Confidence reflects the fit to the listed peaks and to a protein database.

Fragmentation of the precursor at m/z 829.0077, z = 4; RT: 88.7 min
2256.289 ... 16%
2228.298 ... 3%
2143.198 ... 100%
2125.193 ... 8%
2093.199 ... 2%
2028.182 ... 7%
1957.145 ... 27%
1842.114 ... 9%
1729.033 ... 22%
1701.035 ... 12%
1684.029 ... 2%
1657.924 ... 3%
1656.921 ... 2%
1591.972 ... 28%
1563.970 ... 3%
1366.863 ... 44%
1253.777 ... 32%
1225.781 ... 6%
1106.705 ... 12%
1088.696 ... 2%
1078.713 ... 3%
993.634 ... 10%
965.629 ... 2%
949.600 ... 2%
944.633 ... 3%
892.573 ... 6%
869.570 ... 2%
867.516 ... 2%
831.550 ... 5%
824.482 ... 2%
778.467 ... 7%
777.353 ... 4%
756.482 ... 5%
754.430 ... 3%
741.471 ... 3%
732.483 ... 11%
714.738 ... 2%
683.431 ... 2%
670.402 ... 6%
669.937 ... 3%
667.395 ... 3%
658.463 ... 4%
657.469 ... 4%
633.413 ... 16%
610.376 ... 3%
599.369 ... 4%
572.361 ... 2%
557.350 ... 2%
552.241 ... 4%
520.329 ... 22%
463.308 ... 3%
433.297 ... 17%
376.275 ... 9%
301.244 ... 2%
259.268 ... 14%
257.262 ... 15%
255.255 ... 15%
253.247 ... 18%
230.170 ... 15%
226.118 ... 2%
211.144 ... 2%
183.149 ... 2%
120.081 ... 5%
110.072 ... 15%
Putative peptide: [TMT6plex]-AK[TMT6plex]PHTIFLPQHIDADLILVVLSGK[TMT6plex]
Confidence: 0.99
Alternative assignments: -
Mods: a TMT 6/10/11-plex tag on the N-terminus, a TMT 6/10/11-plex tag on K2 and a TMT 6/10/11-plex tag on K24
Theoretical neutral mass: 3311.9942 Da
Explained intensity: 76%
Backbone bonds with an ion: 19 of 23
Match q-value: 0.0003
Residues whose order the peaks leave open: A1-K2, P3-H4, T5-I6, P9-Q10
Matched peaks: 110.072: H immonium; 120.081: F immonium; 183.149: int(LP-28); 211.144: int(LP); 226.118: int(PQ); 230.170: cleaved tag; 376.275: y1; 433.297: y2; 520.329: y3; 633.413: y4; 658.463: b2; 669.937: y11-18^2+; 732.483: y5; 831.550: y6; 892.573: b4; 944.633: y7; 1078.713: a6; 1088.696: b6-18; 1106.705: b6; 1225.781: a7; 1253.777: b7; 1366.863: b8; 1563.970: a10; 1591.972: b10; 1701.035: a11; 1729.033: b11; 1842.114: b12; 1957.145: b13; 2028.182: b14; 2125.193: b15-18; 2143.198: b15; 2228.298: a16; 2256.289: b16

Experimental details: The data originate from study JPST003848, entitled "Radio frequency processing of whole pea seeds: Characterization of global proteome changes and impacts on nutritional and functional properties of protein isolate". The sample originates from Lathyrus oleraceus subsp. oleraceus. Sample conditions: material: seed protein isolate. The proteins were cleaved with trypsin. The instrument used was Q Exactive.